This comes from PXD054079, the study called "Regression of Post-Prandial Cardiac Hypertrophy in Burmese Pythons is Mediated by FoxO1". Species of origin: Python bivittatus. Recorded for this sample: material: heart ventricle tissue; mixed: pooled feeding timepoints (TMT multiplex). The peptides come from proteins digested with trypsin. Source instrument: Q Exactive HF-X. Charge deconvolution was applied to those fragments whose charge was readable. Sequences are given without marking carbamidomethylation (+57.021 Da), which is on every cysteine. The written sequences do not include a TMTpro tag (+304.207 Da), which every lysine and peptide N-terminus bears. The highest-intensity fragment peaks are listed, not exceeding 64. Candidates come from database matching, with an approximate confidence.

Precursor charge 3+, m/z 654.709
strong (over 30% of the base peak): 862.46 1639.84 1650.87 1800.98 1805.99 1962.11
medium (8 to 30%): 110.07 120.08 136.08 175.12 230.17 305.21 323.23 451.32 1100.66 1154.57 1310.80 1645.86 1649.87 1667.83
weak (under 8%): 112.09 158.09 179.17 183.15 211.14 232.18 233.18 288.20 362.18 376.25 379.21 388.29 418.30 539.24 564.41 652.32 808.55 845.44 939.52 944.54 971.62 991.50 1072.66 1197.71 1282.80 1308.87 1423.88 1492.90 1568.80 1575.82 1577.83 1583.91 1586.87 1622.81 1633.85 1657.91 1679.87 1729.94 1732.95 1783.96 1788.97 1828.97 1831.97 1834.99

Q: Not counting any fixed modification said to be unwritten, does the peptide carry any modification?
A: No, none to report.

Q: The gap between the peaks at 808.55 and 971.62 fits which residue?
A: The gap comes to 163.07. The residue that fits is tyrosine (Y), residue mass 163.06.

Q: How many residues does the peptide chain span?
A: 11 residues long.

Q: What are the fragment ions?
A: R-NH3 immonium at 112.09; F immonium at 120.08; Y immonium at 136.08; y1-NH3 at 158.09; y1 at 175.12; cleaved tag at 305.21; y3-NH3 at 362.18; b1 at 376.25; y3 at 379.21; y4 at 539.24; y5 at 652.32; b2 at 808.55; y7-NH3 at 845.44; y7 at 862.46; b3 at 971.62; y8 at 991.50; a4 at 1072.66; b4 at 1100.66; y9 at 1154.57; b5 at 1197.71; a6 at 1282.80; b6 at 1310.80; b7 at 1423.88; b8 at 1583.91; y10 at 1586.87; prec at 1962.11

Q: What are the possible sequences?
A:
- AKYEPLLCFGR - 0.99

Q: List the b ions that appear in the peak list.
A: b1, b2, b3, b4, b5, b6, b7 and b8.